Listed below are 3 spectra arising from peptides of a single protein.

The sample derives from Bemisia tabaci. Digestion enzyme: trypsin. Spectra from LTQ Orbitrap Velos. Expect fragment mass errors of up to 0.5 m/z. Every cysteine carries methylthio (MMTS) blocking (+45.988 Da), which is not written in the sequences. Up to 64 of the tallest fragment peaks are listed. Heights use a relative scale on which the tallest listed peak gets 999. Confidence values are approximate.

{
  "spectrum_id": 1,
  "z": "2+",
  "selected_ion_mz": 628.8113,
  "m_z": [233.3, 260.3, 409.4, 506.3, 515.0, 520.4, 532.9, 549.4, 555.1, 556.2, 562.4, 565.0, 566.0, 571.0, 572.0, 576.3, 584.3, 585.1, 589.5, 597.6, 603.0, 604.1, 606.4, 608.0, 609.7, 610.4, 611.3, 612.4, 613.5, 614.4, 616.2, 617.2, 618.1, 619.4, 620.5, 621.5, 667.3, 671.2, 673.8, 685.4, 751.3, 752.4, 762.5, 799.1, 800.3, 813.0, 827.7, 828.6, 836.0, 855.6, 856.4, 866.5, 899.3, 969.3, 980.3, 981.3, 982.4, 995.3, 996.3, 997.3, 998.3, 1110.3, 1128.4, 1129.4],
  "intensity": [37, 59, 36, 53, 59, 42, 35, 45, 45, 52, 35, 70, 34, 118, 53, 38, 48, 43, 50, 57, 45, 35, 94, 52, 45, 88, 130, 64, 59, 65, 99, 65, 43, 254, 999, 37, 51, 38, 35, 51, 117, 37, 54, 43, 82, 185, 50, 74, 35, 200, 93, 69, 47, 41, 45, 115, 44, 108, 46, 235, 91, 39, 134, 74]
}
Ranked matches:
1. KFDDFQTDLK, 99%
Interpreted peaks:
* 506.3 = b4
* 751.3 = y6
* 752.4 = y6 iso1
* 866.5 = y7
* 969.3 = a8
* 980.3 = b8-NH3
* 981.3 = y8
* 982.4 = y8 iso1
* 997.3 = b8
* 998.3 = b8 iso1
* 1128.4 = y9
* 1129.4 = y9 iso1

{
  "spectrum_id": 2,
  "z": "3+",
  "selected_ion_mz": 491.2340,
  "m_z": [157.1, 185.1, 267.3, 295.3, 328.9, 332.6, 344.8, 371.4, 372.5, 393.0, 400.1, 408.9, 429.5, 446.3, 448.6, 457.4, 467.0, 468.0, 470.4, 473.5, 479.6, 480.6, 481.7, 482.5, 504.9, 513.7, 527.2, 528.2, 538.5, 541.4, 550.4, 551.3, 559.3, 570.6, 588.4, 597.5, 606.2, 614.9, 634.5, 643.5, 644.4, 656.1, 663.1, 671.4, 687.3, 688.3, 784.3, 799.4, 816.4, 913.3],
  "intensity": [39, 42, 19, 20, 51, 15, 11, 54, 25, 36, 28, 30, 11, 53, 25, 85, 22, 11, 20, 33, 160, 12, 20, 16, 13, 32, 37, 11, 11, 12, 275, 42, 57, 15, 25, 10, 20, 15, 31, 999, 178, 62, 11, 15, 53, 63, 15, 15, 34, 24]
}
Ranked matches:
1. HQNFEQELNANK, 99%
Interpreted peaks:
* 408.9 = y7 2+
* 457.4 = b7 2+
* 513.7 = b8 2+
* 527.2 = b4
* 528.2 = b4 iso1
* 559.3 = y5
* 656.1 = b5
* 688.3 = y6
* 784.3 = b6
* 816.4 = y7
* 913.3 = b7

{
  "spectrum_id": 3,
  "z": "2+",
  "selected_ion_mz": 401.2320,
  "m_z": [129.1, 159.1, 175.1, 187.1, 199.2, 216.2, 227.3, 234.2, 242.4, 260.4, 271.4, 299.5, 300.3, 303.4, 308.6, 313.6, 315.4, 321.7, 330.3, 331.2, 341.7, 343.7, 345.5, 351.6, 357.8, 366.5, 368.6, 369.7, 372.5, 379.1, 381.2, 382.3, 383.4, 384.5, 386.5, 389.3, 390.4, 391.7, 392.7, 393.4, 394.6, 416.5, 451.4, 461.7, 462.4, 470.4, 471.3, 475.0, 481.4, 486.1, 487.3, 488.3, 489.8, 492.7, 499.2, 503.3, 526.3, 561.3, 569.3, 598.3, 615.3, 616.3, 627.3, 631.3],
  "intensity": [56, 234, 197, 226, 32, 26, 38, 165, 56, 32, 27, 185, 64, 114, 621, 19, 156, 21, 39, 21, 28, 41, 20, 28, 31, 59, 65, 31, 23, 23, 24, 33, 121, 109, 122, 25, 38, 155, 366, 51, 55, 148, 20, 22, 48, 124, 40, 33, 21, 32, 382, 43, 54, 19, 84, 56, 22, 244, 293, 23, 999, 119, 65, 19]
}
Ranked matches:
1. SVQALQR, 99%
Interpreted peaks:
* 159.1 = a2
* 175.1 = y1
* 187.1 = b2
* 303.4 = y2
* 308.6 = y5 2+
* 315.4 = b3
* 386.5 = b4
* 392.7 = p-H2O 2+
* 416.5 = y3
* 470.4 = y4-NH3
* 481.4 = b5-H2O
* 487.3 = y4
* 488.3 = y4 iso1
* 499.2 = b5
* 598.3 = y5-NH3
* 615.3 = y5
* 616.3 = y5 iso1
* 627.3 = b6

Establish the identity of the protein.
SH3 domain-containing protein (BEMITA_LOCUS3371, A0A9P0CBB6).